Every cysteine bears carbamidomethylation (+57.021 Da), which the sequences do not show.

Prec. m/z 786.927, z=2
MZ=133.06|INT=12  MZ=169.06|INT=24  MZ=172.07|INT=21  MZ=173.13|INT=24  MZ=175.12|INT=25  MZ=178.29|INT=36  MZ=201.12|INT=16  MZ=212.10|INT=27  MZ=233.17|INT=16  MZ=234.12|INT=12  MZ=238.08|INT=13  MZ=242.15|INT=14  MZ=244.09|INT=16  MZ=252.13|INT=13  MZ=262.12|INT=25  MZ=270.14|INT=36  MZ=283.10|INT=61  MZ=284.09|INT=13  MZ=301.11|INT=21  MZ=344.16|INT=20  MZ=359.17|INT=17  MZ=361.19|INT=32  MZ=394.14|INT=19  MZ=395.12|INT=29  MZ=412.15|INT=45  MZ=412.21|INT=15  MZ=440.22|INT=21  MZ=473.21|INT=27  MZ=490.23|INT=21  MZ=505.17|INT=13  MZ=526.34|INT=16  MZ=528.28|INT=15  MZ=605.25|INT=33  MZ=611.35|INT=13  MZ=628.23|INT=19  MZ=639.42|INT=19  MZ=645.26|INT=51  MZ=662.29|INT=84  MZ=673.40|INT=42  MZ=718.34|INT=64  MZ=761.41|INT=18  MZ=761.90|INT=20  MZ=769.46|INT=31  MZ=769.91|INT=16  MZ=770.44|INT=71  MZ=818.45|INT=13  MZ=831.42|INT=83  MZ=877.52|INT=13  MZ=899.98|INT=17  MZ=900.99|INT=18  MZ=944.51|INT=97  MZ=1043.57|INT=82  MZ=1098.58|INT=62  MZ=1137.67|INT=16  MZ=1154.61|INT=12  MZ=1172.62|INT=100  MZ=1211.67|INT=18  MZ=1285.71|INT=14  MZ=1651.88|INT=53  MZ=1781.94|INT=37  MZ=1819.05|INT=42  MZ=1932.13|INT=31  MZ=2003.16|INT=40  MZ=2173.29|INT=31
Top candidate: LSSIEVLILDEADR (confident, 99%)
Chemical formula: C68H117N17O25
Theoretical neutral mass: 1571.8407 Da
Intensity explained: 34%
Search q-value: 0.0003
From protein: Probable ATP-dependent RNA helicase DDX27 (Ddx27, Q921N6)
Order not fixed by the main ion series: L1-S2, A12-D13
Identified fragments: 1172.62 (y10), 944.51 (y8), 831.42 (y7), 1043.57 (y9), 718.34 (y6), 270.14 (b3-H2O), 605.25 (y5), 361.19 (y3), 175.12 (y1), 173.13 (a2), 490.23 (y4), 344.16 (y3-NH3), 201.12 (b2), 1285.71 (y11), 611.35 (b6-H2O), 1154.61 (y10-H2O)

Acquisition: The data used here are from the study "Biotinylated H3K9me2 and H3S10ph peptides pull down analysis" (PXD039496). The sample was taken from Mus musculus. Sample conditions: strain: EGFP-SSC cell line; material: spermatogonial stem cell lysate; treatment: H3K9me2 peptide bait; time: 48 h differentiation co-culture; extract: biotin-streptavidin peptide pull-down, on-bead digest. Enzyme: trypsin. The instrument used was Orbitrap Fusion Lumos. Fragment peaks have been charge-reduced to 1+ wherever their charge could be determined.